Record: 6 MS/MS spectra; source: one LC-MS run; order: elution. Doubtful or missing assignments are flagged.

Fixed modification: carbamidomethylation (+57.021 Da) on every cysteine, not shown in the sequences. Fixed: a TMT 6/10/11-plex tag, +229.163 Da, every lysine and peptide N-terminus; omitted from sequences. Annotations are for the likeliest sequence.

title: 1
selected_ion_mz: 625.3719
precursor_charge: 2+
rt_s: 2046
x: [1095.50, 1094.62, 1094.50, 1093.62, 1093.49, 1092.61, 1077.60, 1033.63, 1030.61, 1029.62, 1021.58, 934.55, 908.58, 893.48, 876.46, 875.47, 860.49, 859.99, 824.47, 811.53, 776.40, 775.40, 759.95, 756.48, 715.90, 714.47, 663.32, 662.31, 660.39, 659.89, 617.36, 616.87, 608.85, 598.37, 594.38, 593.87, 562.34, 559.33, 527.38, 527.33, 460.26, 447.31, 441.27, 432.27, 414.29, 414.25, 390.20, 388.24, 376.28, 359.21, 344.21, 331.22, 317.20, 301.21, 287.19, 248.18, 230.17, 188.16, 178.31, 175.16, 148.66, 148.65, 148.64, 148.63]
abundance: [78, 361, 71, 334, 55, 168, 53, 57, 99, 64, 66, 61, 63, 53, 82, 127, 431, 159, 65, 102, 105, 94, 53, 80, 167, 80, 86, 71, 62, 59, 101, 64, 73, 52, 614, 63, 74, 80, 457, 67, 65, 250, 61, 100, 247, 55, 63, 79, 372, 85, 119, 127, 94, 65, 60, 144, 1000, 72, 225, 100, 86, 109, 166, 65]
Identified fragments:
  376.28 y1 +K
  317.20 b1 +S
  388.24 b2 +A
  662.31 b4 +CN
  775.40 b5 +L
  230.17 whole tag
Candidate: SACNLVK, 55%; alternatively other, 45%

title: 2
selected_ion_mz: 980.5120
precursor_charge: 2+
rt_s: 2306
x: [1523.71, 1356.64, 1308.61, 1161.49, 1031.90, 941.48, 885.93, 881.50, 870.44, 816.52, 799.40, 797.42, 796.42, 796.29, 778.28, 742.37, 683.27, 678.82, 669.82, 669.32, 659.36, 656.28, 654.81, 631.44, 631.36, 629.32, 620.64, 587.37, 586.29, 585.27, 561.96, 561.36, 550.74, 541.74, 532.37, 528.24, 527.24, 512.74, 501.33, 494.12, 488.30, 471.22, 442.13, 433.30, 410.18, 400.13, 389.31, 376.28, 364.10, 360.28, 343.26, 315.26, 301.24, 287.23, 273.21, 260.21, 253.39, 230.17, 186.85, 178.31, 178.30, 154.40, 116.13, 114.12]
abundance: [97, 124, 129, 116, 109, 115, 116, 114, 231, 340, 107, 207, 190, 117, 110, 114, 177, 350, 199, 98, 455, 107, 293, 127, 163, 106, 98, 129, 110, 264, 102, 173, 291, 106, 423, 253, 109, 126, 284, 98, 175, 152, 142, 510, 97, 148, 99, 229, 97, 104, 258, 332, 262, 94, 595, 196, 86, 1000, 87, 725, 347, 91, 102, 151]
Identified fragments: nothing assigned
Candidate: unassigned

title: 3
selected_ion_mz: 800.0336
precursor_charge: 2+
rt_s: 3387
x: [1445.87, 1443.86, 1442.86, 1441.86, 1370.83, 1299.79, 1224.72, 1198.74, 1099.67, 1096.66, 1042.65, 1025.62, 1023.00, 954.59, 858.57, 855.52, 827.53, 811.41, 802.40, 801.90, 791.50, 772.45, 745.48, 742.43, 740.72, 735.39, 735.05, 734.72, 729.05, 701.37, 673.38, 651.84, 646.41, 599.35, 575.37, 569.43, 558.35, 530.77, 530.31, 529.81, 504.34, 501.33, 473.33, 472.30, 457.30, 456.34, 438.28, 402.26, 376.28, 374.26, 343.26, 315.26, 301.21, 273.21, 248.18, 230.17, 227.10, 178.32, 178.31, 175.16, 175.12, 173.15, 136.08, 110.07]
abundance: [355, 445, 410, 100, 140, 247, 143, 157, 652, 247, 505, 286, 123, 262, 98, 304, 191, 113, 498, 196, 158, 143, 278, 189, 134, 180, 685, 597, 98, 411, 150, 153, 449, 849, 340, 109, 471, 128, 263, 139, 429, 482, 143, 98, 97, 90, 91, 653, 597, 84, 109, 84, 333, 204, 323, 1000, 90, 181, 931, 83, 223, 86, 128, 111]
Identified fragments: nothing assigned
Candidate: no peptide assigned

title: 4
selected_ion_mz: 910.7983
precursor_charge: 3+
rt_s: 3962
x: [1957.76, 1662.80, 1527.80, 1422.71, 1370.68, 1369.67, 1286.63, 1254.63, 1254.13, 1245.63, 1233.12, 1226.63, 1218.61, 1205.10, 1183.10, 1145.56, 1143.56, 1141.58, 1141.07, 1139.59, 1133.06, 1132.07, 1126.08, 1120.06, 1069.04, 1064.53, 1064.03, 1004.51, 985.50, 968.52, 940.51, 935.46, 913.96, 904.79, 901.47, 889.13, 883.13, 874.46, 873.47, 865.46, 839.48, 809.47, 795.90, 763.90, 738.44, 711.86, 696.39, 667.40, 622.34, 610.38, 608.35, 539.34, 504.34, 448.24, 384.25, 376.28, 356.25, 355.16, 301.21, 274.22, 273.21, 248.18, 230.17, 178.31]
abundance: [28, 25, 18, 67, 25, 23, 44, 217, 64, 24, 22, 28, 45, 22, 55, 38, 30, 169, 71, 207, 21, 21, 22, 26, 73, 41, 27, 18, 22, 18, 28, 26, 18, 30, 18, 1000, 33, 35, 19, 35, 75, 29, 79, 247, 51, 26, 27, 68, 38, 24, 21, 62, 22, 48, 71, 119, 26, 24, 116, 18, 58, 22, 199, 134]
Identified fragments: nothing assigned
Candidate: no confident match
Seems to contain ions of: AM(ox)PNTLMFRPADGNETAGAYK (3+), giving y1 376.28, b2 448.24, y2 539.34, y3 610.38, y4 667.40, y5 738.44, y6 839.48, b6 873.47, y7 968.52, b7 1004.51, y9 1139.59, y12 1422.71

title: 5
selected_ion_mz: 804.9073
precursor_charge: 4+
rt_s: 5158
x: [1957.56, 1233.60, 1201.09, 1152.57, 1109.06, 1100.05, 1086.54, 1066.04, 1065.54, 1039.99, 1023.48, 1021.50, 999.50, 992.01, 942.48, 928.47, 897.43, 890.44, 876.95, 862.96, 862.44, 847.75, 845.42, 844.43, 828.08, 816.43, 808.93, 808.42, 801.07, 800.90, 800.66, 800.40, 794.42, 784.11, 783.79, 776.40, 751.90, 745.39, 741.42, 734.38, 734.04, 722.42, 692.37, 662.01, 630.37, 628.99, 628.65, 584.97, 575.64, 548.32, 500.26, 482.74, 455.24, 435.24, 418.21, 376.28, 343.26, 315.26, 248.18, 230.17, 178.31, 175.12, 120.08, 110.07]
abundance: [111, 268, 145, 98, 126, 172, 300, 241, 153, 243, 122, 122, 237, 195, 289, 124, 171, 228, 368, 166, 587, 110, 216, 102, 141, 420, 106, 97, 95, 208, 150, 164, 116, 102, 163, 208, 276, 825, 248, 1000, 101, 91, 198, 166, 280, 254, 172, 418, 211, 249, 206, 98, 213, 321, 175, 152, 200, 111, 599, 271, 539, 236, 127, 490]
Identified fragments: nothing assigned
Candidate: unidentified

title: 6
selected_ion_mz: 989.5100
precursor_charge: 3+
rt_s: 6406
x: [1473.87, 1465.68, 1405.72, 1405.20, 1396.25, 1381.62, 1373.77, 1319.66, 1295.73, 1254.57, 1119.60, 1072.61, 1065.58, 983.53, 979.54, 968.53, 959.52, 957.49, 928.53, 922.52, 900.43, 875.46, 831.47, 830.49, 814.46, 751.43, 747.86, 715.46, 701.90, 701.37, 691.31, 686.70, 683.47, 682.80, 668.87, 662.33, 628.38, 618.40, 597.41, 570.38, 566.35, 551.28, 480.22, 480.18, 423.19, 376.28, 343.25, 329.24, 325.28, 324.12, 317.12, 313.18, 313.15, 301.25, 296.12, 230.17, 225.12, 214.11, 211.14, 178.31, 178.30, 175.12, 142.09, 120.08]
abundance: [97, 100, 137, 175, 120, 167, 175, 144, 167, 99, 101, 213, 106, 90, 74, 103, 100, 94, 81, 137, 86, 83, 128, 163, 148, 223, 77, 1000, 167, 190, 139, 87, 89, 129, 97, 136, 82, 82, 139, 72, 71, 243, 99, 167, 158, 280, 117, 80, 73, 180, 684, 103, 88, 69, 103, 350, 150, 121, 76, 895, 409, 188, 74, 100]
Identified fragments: nothing assigned
Candidate: unknown

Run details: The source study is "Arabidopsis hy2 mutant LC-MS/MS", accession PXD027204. Sample origin: Arabidopsis thaliana. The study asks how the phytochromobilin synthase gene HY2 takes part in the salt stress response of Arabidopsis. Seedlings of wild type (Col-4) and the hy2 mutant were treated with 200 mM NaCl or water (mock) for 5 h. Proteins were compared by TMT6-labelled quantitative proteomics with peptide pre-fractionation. Protein digestion was performed with trypsin. Fragmentation by HCD; spectra measured on Orbitrap Fusion Lumos.